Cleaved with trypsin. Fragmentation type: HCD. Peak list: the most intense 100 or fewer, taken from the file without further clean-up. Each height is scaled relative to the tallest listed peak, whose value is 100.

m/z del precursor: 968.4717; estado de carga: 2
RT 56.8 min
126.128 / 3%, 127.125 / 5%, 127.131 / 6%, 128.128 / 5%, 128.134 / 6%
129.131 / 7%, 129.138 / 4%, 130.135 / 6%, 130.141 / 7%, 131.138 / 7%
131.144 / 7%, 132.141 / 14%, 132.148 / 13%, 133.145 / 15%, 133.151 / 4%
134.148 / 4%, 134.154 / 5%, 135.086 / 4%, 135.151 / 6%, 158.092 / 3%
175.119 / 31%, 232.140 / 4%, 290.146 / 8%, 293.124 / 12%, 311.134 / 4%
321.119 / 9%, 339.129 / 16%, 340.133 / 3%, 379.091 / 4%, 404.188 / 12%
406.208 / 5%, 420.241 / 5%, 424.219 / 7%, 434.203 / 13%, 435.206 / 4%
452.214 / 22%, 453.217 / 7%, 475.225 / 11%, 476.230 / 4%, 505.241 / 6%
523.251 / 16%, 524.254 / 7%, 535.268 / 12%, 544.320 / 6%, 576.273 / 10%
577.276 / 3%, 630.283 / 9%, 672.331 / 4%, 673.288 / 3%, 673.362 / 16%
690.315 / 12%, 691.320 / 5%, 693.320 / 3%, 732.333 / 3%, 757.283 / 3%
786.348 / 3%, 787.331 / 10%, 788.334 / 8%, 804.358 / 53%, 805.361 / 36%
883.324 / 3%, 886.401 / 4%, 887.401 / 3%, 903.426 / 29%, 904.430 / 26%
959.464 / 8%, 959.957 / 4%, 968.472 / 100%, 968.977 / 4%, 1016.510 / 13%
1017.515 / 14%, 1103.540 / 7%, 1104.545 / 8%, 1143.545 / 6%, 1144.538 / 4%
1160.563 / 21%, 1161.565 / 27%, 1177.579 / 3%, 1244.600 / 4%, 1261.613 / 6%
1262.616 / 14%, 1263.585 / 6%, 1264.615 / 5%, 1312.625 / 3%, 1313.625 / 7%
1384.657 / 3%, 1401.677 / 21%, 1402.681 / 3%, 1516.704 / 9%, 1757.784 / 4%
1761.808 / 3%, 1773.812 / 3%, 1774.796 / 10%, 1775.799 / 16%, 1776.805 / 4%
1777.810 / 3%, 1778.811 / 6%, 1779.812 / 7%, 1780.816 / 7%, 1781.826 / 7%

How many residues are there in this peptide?
It contains 14 residues.

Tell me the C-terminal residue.
Arginine, symbol R.

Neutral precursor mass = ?
1934.929 Da; that is (m/z − 1.00728) times 2.

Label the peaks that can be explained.
175.119 y1+
544.320 y5+
673.362 y6+
1177.579 y10+
1264.615 y11+
1401.677 y12+
1516.704 y13+
420.241 b1+
535.268 b2+
672.331 b3+
1263.585 b8+
732.333 b10++
158.092 y1-NH3+
1160.563 y10-NH3+
1384.657 y12-NH3+
959.464 p-H2O++
968.472 p++
126.128 reporter
127.125 reporter
127.131 reporter
128.128 reporter
128.134 reporter
129.131 reporter
129.138 reporter
130.135 reporter
130.141 reporter
131.138 reporter
131.144 reporter
132.141 reporter
132.148 reporter
133.145 reporter
133.151 reporter
134.148 reporter
134.154 reporter
135.151 reporter
959.957 p-H2O++ M+1
968.977 p++ M+1
1161.565 y10-NH3+ M+1
1402.681 y12+ M+1

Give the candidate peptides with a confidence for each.
(tmtpro)-DDHSFELDEAALNR, confident